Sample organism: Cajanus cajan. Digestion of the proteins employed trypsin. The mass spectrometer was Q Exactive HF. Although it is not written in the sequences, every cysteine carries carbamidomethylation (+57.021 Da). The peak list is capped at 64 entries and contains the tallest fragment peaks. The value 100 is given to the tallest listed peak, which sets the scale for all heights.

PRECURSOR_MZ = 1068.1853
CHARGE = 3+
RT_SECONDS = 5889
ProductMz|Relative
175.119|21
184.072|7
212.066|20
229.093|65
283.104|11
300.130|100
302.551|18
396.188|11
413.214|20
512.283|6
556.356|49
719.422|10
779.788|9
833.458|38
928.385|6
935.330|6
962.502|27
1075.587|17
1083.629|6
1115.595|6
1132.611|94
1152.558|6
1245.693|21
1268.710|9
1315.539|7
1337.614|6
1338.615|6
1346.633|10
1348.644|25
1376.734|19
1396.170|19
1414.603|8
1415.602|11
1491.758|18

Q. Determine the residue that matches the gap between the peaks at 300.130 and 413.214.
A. Peak-to-peak difference 113.084; matches leucine or isoleucine (L/I), residue mass 113.084.

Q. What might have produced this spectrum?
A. NNAIVCNIGHFDNEIDMLGLENYPGVKR (prob. 99%)

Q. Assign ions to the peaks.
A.
- 175.119: y_1+
- 556.356: y_5+
- 719.422: y_6+
- 833.458: y_7+
- 962.502: y_8+
- 1075.587: y_9+
- 1132.611: y_10+
- 1245.693: y_11+
- 1376.734: y_12+
- 1491.758: y_13+
- 1152.558: y_20++
- 229.093: b_2+
- 300.130: b_3+
- 413.214: b_4+
- 512.283: b_5+
- 212.066: b_2-NH3+
- 283.104: b_3-NH3+
- 396.188: b_4-NH3+
- 1337.614: b_12-H2O+
- 1338.615: b_12-H2O+ iso1